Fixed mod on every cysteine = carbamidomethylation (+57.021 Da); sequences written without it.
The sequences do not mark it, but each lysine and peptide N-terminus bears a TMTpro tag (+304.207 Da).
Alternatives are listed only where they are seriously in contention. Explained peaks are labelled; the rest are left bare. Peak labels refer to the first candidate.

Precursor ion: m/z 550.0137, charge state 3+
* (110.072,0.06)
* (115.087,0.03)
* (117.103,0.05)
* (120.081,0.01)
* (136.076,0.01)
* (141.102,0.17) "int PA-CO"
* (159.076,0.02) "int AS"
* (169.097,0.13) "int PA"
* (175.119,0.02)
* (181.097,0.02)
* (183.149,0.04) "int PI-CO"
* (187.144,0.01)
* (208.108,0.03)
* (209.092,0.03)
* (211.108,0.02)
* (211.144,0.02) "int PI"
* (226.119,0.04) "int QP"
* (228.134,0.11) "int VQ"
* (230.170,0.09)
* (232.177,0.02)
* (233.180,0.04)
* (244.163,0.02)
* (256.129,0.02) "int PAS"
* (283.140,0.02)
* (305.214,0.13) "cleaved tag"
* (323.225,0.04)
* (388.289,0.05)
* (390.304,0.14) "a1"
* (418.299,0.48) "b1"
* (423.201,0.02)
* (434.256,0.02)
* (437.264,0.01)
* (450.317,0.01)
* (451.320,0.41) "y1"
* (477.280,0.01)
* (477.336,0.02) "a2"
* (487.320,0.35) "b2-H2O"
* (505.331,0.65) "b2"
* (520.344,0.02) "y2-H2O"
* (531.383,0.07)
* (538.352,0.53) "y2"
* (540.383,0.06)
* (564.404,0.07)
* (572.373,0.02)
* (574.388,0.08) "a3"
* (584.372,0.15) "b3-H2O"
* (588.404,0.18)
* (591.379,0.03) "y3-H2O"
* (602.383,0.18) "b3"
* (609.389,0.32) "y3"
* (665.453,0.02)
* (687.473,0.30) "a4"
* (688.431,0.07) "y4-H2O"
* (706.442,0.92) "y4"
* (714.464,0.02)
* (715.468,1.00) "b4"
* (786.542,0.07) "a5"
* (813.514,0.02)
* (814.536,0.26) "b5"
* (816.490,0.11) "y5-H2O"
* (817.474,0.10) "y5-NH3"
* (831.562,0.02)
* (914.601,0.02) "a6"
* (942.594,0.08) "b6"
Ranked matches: {"ISPIVQPASK": 0.99}
Modifications: only the fixed ones; Chemical formula: C63[13C]14H132N14[15N]4O20; Calculated monoisotopic mass: 1647.0216 Da; Precursor mass error: -1.4 ppm; Explained intensity: 86%; Bonds covered: 9 of 9; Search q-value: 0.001; From protein: Microtubule-associated protein (MAP4, A0A9F5IVT9); Location: 2004-2013; Taxon: Python bivittatus; Neutral mass: 1647.019 Da; Stretches of unproven order: none

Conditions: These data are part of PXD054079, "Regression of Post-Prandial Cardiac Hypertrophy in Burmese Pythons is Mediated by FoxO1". The sample was taken from Python bivittatus. The study asks how post-prandial cardiac hypertrophy in Burmese pythons regresses during fasting after a meal. Python ventricular tissue from several feeding timepoints (2 pythons per timepoint, 2 preparations per ventricle) was profiled by TMT-based proteomics alongside transcriptomics, and FoxO1 function was tested in cultured cardiomyocytes treated with post-fed python plasma. The peptides result from digestion with trypsin. Note that the instrument was Q Exactive HF-X. Fragment peaks have been charge-reduced to 1+ wherever their charge could be determined.